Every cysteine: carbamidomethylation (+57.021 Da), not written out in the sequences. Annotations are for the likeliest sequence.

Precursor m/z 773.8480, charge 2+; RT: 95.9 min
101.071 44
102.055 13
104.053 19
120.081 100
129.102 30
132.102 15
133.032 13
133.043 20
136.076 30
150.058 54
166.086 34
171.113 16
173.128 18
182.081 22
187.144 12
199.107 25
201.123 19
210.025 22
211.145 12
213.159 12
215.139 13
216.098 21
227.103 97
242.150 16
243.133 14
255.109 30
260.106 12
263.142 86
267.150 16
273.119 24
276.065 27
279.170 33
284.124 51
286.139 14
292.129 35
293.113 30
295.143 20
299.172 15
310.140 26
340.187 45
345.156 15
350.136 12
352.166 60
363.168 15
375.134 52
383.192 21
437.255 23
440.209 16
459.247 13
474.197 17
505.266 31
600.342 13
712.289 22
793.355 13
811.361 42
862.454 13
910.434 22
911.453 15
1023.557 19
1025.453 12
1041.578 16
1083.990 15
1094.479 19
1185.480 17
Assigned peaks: 120.081 F immonium; 263.142 y2; 150.058 y1; 375.134 internal-VDC; 101.071 Q immonium; 811.361 b7; 136.076 Y immonium; 910.434 b8; 712.289 b6; 133.043 C(cam) immonium; 104.053 M immonium; 474.197 internal-VVDC; 1185.480 b10; 363.168 b3; 345.156 b3-18; 286.139 internal-GEV; 793.355 b7-18; 102.055 E immonium; 350.136 internal-YGE; 1025.453 b9
Likeliest peptide: FSQYGEVVDCVIM - 99%
Elemental formula: C68H103N15O22S2
Precursor mass error: -1.9 ppm
Backbone bonds with an ion: 8 of 12
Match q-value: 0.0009
From protein: DAZ-associated protein 1 (DAZAP1, Q96EP5)
Protein positions: 30-42
Neutral mass: 1545.681 Da
Cleavage: one end was not made by the enzyme

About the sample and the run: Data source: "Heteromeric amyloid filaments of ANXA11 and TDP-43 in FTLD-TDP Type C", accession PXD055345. Origin (species): Homo sapiens. The protein sample was treated with chymotrypsin for digestion. How were the spectra acquired? On Q Exactive Plus, using HCD.